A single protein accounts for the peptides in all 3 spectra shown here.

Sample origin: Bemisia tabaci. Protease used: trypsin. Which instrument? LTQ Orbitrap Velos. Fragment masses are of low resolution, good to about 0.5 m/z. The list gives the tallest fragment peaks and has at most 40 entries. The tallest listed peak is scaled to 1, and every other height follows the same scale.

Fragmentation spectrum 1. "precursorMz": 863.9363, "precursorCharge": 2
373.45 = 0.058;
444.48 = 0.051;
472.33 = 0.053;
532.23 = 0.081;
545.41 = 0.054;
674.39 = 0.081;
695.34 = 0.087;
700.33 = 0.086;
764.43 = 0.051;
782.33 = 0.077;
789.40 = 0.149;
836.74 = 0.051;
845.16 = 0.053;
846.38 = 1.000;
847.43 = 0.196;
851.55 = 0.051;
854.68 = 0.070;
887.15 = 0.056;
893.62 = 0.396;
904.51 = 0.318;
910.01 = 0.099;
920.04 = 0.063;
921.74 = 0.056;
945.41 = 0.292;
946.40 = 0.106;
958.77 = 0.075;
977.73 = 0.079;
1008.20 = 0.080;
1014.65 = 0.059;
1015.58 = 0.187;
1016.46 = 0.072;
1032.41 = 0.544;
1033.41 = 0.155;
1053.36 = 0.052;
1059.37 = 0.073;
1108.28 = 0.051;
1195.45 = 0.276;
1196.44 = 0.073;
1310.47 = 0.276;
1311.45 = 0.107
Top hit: VGFIDYSVGDETAVVR (0.99)
Assigned peaks:
- 532.23: b5+
- 545.41: y5+
- 674.39: y6+
- 695.34: b6+
- 764.43: b7-H2O+
- 782.33: b7+
- 789.40: y7+
- 846.38: y8+
- 847.43: y8+ iso1
- 945.41: y9+
- 946.40: y9+ iso1
- 1032.41: y10+
- 1033.41: y10+ iso1
- 1053.36: b10+
- 1195.45: y11+
- 1196.44: y11+ iso1
- 1310.47: y12+
- 1311.45: y12+ iso1

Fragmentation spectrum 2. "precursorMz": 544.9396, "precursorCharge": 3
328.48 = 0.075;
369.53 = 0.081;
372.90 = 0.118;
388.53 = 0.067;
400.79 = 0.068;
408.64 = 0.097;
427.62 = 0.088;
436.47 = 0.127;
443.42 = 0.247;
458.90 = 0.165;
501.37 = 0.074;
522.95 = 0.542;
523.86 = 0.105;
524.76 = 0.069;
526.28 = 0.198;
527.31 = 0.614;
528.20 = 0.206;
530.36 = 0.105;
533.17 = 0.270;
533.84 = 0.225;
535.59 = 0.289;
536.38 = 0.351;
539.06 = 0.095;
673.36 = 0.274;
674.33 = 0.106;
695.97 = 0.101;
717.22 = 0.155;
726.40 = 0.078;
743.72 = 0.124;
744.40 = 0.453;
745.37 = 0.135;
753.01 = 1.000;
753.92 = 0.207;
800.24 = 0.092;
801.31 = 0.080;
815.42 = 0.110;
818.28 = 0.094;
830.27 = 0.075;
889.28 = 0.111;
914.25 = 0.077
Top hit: KNEDTETAAETPAKK (0.99)
Assigned peaks:
- 372.90: y7++
- 400.79: b7-H2O++
- 458.90: y9++
- 522.95: y10++
- 526.28: y5-H2O+
- 527.31: y5-NH3+
- 528.20: y5-NH3+ iso1
- 536.38: b10-H2O++
- 539.06: p-H2O+++
- 673.36: y6+
- 674.33: y6+ iso1
- 695.97: y13++
- 717.22: b6+
- 726.40: y7-H2O+
- 744.40: y7+
- 745.37: y7+ iso1
- 753.01: y14++
- 815.42: y8+
- 818.28: b7+
- 889.28: b8+

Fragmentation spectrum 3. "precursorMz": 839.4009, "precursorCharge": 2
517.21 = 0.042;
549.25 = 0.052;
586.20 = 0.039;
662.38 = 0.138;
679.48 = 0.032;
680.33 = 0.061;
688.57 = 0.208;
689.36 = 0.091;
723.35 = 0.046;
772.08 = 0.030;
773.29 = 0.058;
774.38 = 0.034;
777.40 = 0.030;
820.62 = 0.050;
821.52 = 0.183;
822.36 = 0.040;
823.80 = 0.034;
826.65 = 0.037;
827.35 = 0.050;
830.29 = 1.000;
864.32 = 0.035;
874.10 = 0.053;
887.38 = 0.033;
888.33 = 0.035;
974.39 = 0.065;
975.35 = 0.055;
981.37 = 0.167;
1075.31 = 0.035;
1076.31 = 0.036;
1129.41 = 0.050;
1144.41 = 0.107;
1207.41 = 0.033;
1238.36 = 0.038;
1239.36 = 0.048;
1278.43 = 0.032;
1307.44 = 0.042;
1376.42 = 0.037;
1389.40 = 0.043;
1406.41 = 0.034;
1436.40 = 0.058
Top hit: QIEYYFGDINYPR (0.99)
Assigned peaks:
- 517.21: b4-NH3+
- 549.25: y4+
- 662.38: y5+
- 680.33: b5-NH3+
- 777.40: y6+
- 827.35: b6-NH3+
- 830.29: p-H2O++
- 981.37: y8+
- 1129.41: b9+
- 1144.41: y9+
- 1307.44: y10+
- 1389.40: b11-NH3+
- 1406.41: b11+
- 1436.40: y11+

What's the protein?
La protein (BEMITA_LOCUS8492, A0A9P0F5E0).

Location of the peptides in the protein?
QIEYYFGDINYPR (50-62), VGFIDYSVGDETAVVR (291-306), KNEDTETAAETPAKK (420-434).

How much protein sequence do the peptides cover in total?
44 of 438 amino acid residues (10%).